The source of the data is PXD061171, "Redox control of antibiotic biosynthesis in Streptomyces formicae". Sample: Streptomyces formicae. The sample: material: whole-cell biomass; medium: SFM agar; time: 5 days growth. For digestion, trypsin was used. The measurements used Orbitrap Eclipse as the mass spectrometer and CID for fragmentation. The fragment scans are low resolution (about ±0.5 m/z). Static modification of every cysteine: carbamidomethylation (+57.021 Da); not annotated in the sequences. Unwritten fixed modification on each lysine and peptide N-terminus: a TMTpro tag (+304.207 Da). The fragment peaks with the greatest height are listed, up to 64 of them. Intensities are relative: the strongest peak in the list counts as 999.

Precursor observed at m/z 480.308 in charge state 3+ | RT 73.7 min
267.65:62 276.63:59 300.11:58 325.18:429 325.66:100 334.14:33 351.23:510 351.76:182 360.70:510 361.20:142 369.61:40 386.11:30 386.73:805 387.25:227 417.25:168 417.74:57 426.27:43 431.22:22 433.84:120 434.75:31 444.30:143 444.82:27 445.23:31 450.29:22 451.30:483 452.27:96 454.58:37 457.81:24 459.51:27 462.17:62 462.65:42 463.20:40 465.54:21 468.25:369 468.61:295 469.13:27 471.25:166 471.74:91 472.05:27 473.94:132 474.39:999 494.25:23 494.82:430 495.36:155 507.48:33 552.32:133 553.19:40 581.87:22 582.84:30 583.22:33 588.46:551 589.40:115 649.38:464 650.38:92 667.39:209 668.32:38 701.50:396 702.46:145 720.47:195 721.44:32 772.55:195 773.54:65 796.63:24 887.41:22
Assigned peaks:
- 451.30: y1
- 552.32: y2
- 667.39: y3
- 426.27: y5^2
- 588.46: b3
- 701.50: b4
- 351.23: b4^2
- 772.55: b5
- 386.73: b5^2
- 444.30: b6^2
- 494.82: b7^2
- 649.38: y3-H2O
- 720.47: y4-H2O
- 417.25: y5-H2O^2
- 361.20: y4-NH3^2 or y4-H2O^2
- 474.39: precursor-H2O^3
- 452.27: y1 isotope
- 553.19: y2 isotope
- 589.40: b3 isotope
- 668.32: y3 isotope
- 702.46: b4 isotope
- 773.54: b5 isotope
Putative IDs:
1. GLILADTK 0.80
2. GIILADTK 0.15
The sequence fits with Ile and with Leu.
Precursor neutral mass: 1437.902 Da